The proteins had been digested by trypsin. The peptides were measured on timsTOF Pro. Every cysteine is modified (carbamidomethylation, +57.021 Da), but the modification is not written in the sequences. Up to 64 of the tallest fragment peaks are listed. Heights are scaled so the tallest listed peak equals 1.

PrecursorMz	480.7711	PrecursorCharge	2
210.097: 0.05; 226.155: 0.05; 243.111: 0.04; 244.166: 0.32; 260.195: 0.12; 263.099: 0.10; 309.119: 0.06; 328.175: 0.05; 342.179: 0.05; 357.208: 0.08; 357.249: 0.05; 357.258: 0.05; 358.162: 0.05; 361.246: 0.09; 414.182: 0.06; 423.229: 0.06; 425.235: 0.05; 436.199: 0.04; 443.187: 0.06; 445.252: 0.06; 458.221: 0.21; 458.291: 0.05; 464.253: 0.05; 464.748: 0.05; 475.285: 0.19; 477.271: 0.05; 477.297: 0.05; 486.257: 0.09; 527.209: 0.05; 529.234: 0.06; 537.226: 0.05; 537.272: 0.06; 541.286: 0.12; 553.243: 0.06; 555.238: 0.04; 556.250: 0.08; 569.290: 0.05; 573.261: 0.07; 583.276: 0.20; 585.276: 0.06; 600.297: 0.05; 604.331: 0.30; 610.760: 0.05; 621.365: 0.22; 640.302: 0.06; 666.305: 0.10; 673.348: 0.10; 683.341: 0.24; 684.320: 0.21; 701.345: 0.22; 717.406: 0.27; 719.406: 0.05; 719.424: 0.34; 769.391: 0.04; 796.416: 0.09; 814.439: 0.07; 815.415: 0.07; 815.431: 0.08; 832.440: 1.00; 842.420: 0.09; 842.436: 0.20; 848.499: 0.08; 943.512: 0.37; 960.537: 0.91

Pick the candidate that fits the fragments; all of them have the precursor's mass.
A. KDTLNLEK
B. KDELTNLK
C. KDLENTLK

The answer is C.

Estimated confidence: confident
Identified fragments: 260.195 y2, 357.208 b3, 358.162 int(DLE), 361.246 y3, 458.221 int(LENT), 475.285 y4, 486.257 b4, 583.276 b5-NH3, 600.297 b5, 604.331 y5, 673.348 a6, 683.341 b6-H2O, 684.320 b6-NH3, 701.345 b6, 717.406 y6, 796.416 b7-H2O, 814.439 b7, 815.415 y7-NH3, 832.440 y7, 960.537 precursor